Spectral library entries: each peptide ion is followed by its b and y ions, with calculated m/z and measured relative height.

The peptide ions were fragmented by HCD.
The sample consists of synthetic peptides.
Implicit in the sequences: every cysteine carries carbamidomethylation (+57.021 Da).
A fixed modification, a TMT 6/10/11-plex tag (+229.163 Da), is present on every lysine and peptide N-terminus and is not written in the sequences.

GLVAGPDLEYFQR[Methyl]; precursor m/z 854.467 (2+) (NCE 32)
• 189.135 → 57 (y1);
• 287.192 → 32 (b1);
• 317.193 → 9 (y2);
• 400.276 → 95 (b2);
• 499.344 → 100 (b3);
• 570.381 → 82 (b4);
• 627.325 → 22 (y4);
• 756.367 → 10 (y5);
• 839.482 → 88 (b7);
• 869.452 → 85 (y6);
• 952.567 → 13 (b8);
• 984.479 → 7 (y7);
• 1081.609 → 63 (b9);
• 1138.553 → 66 (y9);
• 1209.590 → 67 (y10);
• 1244.672 → 23 (b10);
• 1308.658 → 40 (y11);
• 1391.741 → 14 (b11);
• 1421.742 → 9 (y12);
• 1519.799 → 14 (b12)

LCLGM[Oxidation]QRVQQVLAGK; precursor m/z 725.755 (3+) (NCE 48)
• 343.254 → 100 (b1);
• 376.276 → 74 (y1);
• 433.297 → 69 (y2);
• 503.285 → 71 (b2);
• 504.334 → 59 (y3);
• 614.390 → 4 (y9++);
• 616.369 → 24 (b3);
• 617.418 → 44 (y4);
• 673.390 → 47 (b4);
• 678.420 → 5 (y10++);
• 716.487 → 14 (y5);
• 844.545 → 4 (y6);
• 972.604 → 5 (y7);
• 1071.672 → 3 (y8)

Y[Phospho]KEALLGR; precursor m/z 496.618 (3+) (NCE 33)
• 175.119 → 63 (y1);
• 232.140 → 24 (y2);
• 345.224 → 22 (y3);
• 415.733 → 9 (b2++);
• 458.309 → 14 (y4);
• 473.200 → 5 (b1);
• 480.254 → 53 (b3++);
• 508.327 → 17 (y7++);
• 515.772 → 57 (b4++);
• 529.346 → 30 (y5);
• 572.314 → 100 (b5++);
• 628.856 → 58 (b6++);
• 657.367 → 85 (b7++)

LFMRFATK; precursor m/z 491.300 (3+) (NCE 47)
• 343.254 → 100 (b1);
• 376.276 → 51 (y1);
• 389.236 → 11 (b4++);
• 477.323 → 42 (y2);
• 490.323 → 90 (b2);
• 491.789 → 3 (y6++);
• 548.361 → 34 (y3);
• 621.363 → 23 (b3);
• 695.429 → 19 (y4)

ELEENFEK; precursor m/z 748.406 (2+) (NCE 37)
• 359.213 → 100 (b1);
• 376.276 → 63 (y1);
• 472.297 → 44 (b2);
• 505.318 → 29 (y2);
• 601.339 → 55 (b3);
• 652.387 → 25 (y3);
• 730.382 → 44 (b4);
• 766.430 → 30 (y4);
• 844.425 → 47 (b5);
• 895.472 → 21 (y5);
• 991.493 → 18 (b6);
• 1024.515 → 21 (y6);
• 1120.536 → 23 (b7);
• 1137.599 → 21 (y7)

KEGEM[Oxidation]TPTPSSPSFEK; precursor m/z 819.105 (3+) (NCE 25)
• 358.739 → 8 (b2++);
• 376.276 → 10 (y1);
• 418.739 → 14 (y5++);
• 451.771 → 10 (b4++);
• 462.255 → 5 (y6++);
• 505.318 → 7 (y2);
• 525.289 → 10 (b5++);
• 554.298 → 52 (y8++);
• 575.813 → 52 (b6++);
• 587.428 → 1 (b1);
• 604.822 → 1 (y9++);
• 624.339 → 3 (b7++);
• 652.387 → 5 (y3);
• 653.348 → 32 (y10++);
• 674.863 → 100 (b8++);
• 703.872 → 6 (y11++);
• 716.471 → 1 (b2);
• 723.389 → 1 (b9++);
• 739.419 → 5 (y4);
• 766.905 → 18 (b10++);
• 810.421 → 54 (b11++);
• 836.472 → 52 (y5);
• 858.948 → 1 (b12++);
• 902.464 → 5 (b13++);
• 923.504 → 13 (y6);
• 975.998 → 3 (b14++);
• 1010.536 → 6 (y7);
• 1040.519 → 8 (b15++);
• 1049.570 → 5 (b5);
• 1107.588 → 55 (y8);
• 1150.618 → 31 (b6);
• 1208.636 → 6 (y9);
• 1305.689 → 23 (y10);
• 1348.718 → 17 (b8);
• 1406.736 → 2 (y11);
• 1532.803 → 1 (b10);
• 1553.772 → 2 (y12);
• 1619.835 → 3 (b11);
• 1739.836 → 2 (y14)

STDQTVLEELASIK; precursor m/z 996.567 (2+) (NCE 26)
• 317.202 → 7 (b1);
• 376.276 → 86 (y1);
• 489.360 → 10 (y2);
• 533.277 → 100 (b3);
• 576.392 → 48 (y3);
• 647.429 → 35 (y4);
• 661.335 → 9 (b4);
• 760.513 → 11 (y5);
• 762.383 → 11 (b5);
• 861.452 → 39 (b6);
• 889.556 → 17 (y6);
• 974.536 → 54 (b7);
• 1018.598 → 25 (y7);
• 1103.578 → 23 (b8);
• 1131.682 → 30 (y8);
• 1230.751 → 6 (y9);
• 1232.621 → 24 (b9);
• 1345.705 → 22 (b10);
• 1416.742 → 24 (b11);
• 1459.857 → 56 (y11);
• 1616.858 → 10 (b13)

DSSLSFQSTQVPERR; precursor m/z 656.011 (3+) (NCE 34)
• 166.114 → 100 (y2++);
• 175.119 → 42 (y1);
• 279.161 → 17 (y4++);
• 328.696 → 6 (y5++);
• 331.220 → 14 (y2);
• 345.197 → 16 (b1);
• 392.725 → 3 (y6++);
• 432.229 → 3 (b2);
• 443.249 → 7 (y7++);
• 486.765 → 9 (y8++);
• 519.261 → 15 (b3);
• 550.794 → 4 (y9++);
• 557.315 → 21 (y4);
• 624.328 → 6 (y10++);
• 632.345 → 26 (b4);
• 667.844 → 5 (y11++);
• 719.377 → 44 (b5);
• 767.902 → 3 (y13++);
• 784.442 → 3 (y6);
• 811.418 → 22 (y14++);
• 866.446 → 14 (b6);
• 885.490 → 3 (y7);
• 896.457 → 15 (b14++);
• 972.522 → 3 (y8);
• 994.504 → 7 (b7);
• 1081.536 → 2 (b8);
• 1182.584 → 1 (b9);
• 1310.643 → 3 (b10);
• 1409.711 → 2 (b11);
• 1635.806 → 1 (b13)

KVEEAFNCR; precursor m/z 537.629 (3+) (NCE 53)
• 175.119 → 79 (y1);
• 294.218 → 37 (b1++);
• 335.150 → 27 (y2);
• 343.752 → 20 (b2++);
• 408.273 → 100 (b3++);
• 449.193 → 14 (y3);
• 472.794 → 85 (b4++);
• 508.313 → 16 (b5++);
• 587.428 → 8 (b1);
• 596.261 → 9 (y4);
• 667.298 → 23 (y5);
• 796.341 → 9 (y6);
• 815.539 → 3 (b3);
• 925.383 → 6 (y7);
• 944.582 → 4 (b4);
• 1015.619 → 1 (b5);
• 1024.452 → 4 (y8)

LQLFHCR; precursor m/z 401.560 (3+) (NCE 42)
• 175.119 → 32 (y1);
• 236.608 → 12 (y3++);
• 335.150 → 34 (y2);
• 343.254 → 100 (b1);
• 471.313 → 71 (b2);
• 472.209 → 23 (y3);
• 584.397 → 4 (b3);
• 619.277 → 9 (y4);
• 732.361 → 1 (y5)

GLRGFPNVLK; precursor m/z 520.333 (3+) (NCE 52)
• 278.692 → 31 (b3++);
• 287.192 → 54 (b1);
• 307.203 → 13 (b4++);
• 376.276 → 100 (y1);
• 380.737 → 9 (b5++);
• 400.276 → 46 (b2);
• 429.263 → 17 (b6++);
• 486.285 → 39 (b7++);
• 489.360 → 56 (y2);
• 535.819 → 1 (b8++);
• 556.377 → 7 (b3);
• 588.428 → 13 (y3);
• 613.398 → 4 (b4);
• 702.471 → 7 (y4);
• 760.467 → 3 (b5);
• 799.524 → 4 (y5);
• 857.519 → 3 (b6);
• 971.562 → 14 (b7)

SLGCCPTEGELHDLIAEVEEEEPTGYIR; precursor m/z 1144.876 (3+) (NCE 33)
• 175.119 → 5 (y1);
• 288.203 → 2 (y2);
• 317.202 → 4 (b1);
• 430.286 → 4 (b2);
• 451.266 → 3 (y3);
• 487.308 → 2 (b3);
• 508.288 → 2 (y4);
• 647.338 → 5 (b4);
• 706.388 → 21 (y6);
• 785.863 → 17 (b12++);
• 807.369 → 18 (b5);
• 835.431 → 9 (y7);
• 843.377 → 100 (b13++);
• 899.919 → 62 (b14++);
• 956.461 → 32 (b15++);
• 964.473 → 7 (y8);
• 991.979 → 14 (b16++);
• 1000.484 → 5 (y17++);
• 1005.469 → 4 (b7);
• 1056.501 → 18 (b17++);
• 1093.516 → 9 (y9);
• 1106.035 → 6 (b18++);
• 1134.512 → 8 (b8);
• 1150.058 → 2 (y20++);
• 1170.556 → 4 (b19++);
• 1191.534 → 2 (b9);
• 1222.559 → 14 (y10);
• 1235.077 → 2 (b20++);
• 1299.599 → 3 (b21++);
• 1320.576 → 12 (b10);
• 1321.627 → 14 (y11);
• 1364.120 → 2 (b22++);
• 1433.660 → 10 (b11);
• 1450.670 → 8 (y12);
• 1521.707 → 16 (y13);
• 1634.791 → 5 (y14);
• 1747.875 → 2 (y15);
• 1862.902 → 2 (y16)